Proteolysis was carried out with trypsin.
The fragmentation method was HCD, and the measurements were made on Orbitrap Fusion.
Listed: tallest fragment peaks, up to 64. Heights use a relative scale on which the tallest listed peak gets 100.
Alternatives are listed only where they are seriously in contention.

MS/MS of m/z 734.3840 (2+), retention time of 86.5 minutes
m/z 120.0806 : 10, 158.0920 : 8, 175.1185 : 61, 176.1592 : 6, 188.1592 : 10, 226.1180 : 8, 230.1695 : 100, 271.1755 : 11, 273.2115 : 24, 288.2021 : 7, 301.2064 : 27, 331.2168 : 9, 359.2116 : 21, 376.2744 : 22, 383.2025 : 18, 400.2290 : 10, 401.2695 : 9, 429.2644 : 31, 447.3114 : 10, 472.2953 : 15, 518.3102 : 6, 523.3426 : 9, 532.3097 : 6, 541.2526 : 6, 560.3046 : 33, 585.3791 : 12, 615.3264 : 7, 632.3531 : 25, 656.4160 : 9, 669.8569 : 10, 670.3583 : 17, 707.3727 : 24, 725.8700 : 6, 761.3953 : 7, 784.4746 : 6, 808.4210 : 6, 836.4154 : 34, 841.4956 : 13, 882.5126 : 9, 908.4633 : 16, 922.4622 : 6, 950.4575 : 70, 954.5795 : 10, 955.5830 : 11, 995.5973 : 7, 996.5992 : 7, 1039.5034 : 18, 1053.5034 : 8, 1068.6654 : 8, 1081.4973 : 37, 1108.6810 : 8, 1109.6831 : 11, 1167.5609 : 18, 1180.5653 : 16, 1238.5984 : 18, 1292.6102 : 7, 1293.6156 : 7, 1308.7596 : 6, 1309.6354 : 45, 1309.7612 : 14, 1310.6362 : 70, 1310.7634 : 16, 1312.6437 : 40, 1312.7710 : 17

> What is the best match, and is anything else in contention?
[TMT6plex]-AQMFENMVIR
Conf.: firm, 99%
Alternatives: none in contention

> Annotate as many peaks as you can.
120.0806 F immonium; 158.0920 y1-NH3; 175.1185 y1; 230.1695 intact tag; 271.1755 y2-NH3; 273.2115 a1; 288.2021 y2; 301.2064 b1; 401.2695 a2; 429.2644 b2; 518.3102 y4; 532.3097 a3; 560.3046 b3; 615.3264 y5-NH3; 632.3531 y5; 707.3727 b4; 725.8700 precursor-NH3^2; 761.3953 y6; 808.4210 a5; 836.4154 b5; 908.4633 y7; 922.4622 a6; 950.4575 b6; 1039.5034 y8; 1053.5034 a7; 1081.4973 b7; 1167.5609 y9; 1180.5653 b8
Probable co-eluting peptide: [TMT6plex]-ELLAQGLLPQR (2+, m/z 733.95): 400.2290 y3; 472.2953 b2; 585.3791 b3; 656.4160 b4; 784.4746 b5; 841.4956 b6; 882.5126 y8; 954.5795 b7; 995.5973 y9; 1108.6810 y10